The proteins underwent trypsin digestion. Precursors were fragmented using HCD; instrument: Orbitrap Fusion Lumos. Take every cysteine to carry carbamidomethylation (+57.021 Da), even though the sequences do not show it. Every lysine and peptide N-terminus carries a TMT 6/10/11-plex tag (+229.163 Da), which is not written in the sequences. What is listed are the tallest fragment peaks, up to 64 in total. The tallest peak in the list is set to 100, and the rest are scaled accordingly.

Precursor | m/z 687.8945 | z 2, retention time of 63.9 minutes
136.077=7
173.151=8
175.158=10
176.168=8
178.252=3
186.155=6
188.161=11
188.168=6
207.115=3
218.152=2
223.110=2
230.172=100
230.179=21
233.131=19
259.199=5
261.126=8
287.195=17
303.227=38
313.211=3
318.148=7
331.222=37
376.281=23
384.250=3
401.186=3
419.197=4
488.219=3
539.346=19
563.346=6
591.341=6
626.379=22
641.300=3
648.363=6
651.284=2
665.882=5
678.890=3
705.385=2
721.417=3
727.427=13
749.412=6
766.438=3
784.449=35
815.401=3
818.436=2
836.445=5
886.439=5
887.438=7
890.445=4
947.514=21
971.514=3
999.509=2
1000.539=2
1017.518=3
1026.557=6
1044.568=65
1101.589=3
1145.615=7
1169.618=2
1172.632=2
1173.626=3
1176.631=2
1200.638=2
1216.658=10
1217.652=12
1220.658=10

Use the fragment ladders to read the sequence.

A precursor at m/z 687.8945 with charge 2+ means a neutral mass of 1373.774 Da.

Starting from water plus a proton (19.018), the y series reads from the C-terminus:
y1 376.281: +357.263 = K(+229.16)
y2 539.346: +163.065 = Y
y3 626.379: +87.033 = S
y4 727.427: +101.048 = T
y5 784.449: +57.022 = G
y6 947.514: +163.065 = Y
y7 1044.568: +97.054 = P
MH+ minus the last y ion: 330.21 = T with the terminal +229.16

b ions: N-terminus first, starting mass one proton (1.007):
b1 331.222: +330.215 = T with the terminal +229.16
b3 591.341: +260.119 = tentatively L/I + M(+15.99), or P + Y, order unknown
b4 648.363: +57.022 = G
b5 749.412: +101.049 = T
b6 836.445: +87.033 = S
b7 999.509: +163.064 = Y
Gap from the last b ion to MH+ - H2O: 357.26 = K(+229.16)

The matched peptide is TPYGTSYK, calculated mass 1373.760 Da.

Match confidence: almost certain, 99%
Matched peaks:
136.077: immonium Y
230.172: whole tag
233.131: int(PY-CO)
261.126: int(PY)
303.227: a1
318.148: int(PYG)
331.222: b1
376.281: y1
419.197: int(PYGT)
539.346: y2
563.346: a3
591.341: b3
626.379: y3
648.363: b4
678.890: precursor-H2O²⁺
721.417: a5
727.427: y4
749.412: b5
766.438: y5-H2O
784.449: y5
818.436: b6-H2O
836.445: b6
947.514: y6
971.514: a7
999.509: b7
1026.557: y7-H2O
1044.568: y7